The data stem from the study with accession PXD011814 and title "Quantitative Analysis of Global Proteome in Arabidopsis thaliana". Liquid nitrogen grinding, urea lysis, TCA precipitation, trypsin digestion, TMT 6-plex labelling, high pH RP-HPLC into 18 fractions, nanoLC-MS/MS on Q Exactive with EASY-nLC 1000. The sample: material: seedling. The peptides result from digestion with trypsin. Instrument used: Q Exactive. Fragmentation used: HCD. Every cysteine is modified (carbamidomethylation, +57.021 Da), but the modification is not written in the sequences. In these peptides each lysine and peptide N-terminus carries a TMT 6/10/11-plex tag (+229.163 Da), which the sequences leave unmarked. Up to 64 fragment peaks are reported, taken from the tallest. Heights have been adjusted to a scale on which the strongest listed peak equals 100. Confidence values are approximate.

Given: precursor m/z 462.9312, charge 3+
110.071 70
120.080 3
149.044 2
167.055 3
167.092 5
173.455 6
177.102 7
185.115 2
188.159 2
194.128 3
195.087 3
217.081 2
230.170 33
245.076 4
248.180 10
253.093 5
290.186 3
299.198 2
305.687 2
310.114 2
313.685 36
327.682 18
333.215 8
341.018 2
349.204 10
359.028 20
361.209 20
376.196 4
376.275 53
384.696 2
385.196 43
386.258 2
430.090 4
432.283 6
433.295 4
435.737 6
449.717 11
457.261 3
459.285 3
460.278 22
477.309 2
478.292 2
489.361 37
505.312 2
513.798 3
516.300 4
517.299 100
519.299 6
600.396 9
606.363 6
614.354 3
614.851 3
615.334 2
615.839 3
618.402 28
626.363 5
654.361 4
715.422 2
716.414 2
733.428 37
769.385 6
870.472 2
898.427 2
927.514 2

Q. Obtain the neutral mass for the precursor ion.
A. 1385.772 Da = 3 × (m/z − 1.00728).

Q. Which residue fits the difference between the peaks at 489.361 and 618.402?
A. Difference 129.041, in line with glutamate (E) (residue mass 129.043).

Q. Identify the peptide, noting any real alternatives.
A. MVGHDELK
Conf.: confident, 99%
Other candidates: nothing close

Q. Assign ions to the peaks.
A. 110.071 = H immonium, 167.092 = internal GH-CO, 195.087 = internal GH, 217.081 = internal DE-CO, 230.170 = tag ion, 245.076 = internal DE, 253.093 = internal HD, 310.114 = internal GHD, 327.682 = b4^2+, 333.215 = a1, 361.209 = b1, 376.275 = y1, 385.196 = b5^2+, 432.283 = a2, 449.717 = b6^2+, 460.278 = b2, 489.361 = y2, 517.299 = b3, 600.396 = y3-H2O, 618.402 = y3, 626.363 = a4, 654.361 = b4, 715.422 = y4-H2O, 733.428 = y4, 769.385 = b5, 898.427 = b6, 927.514 = y6

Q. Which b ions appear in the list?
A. b1, b2, b3, b4, b5 and b6.

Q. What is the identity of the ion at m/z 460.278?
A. The ion at m/z 460.278 is b2, corresponding to the first 2 residues (MV), charge 1+.

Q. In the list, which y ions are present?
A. y1, y2, y3, y4 and y6.